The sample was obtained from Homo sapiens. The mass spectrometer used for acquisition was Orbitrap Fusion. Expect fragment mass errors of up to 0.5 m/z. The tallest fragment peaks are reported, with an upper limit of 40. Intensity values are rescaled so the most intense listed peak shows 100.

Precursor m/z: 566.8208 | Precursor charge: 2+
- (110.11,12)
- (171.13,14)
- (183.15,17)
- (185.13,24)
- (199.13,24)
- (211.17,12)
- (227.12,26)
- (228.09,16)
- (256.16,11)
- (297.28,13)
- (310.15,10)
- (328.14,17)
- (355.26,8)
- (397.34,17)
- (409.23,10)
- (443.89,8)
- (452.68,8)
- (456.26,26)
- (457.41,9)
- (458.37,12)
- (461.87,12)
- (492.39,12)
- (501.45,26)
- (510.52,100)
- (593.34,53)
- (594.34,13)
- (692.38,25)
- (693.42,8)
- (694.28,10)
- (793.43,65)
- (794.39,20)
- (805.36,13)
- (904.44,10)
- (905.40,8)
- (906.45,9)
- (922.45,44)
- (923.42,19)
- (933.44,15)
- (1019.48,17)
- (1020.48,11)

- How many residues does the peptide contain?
  10 residues long.

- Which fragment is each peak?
  y1 +R(+10.01): 185.13
y3 +AV: 355.26
y4 +T: 456.26
y5 +H: 593.34
y5(2+): 297.28
y6 +V: 692.38
y7 +T: 793.43
y7(2+): 397.34
y8 +E: 922.45
y8(2+): 461.87
y9 +P: 1019.48
y9(2+): 510.52
b2 +LP: 211.17
y8-H2O: 904.44
y9-H2O(2+): 501.45
a2: 183.15
H immonium: 110.11
y4+i: 457.41
y5+i: 594.34
y6+i: 693.42
y7+i: 794.39
y8+i: 923.42
y9+i: 1020.48

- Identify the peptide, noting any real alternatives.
  LPETVHTAVR(+10.01)
Conf.: 0.99

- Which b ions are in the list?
  b2.

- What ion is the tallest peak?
  The ion y9(2+) gives the peak at m/z 510.52; it corresponds to the last 9 residues (PETVHTAVR), charge 2+.

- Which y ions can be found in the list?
  y1, y3, y4, y5, y6, y7, y8 and y9.

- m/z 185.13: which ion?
  At m/z 185.13: y1, corresponding to the last residue (R), charge 1+.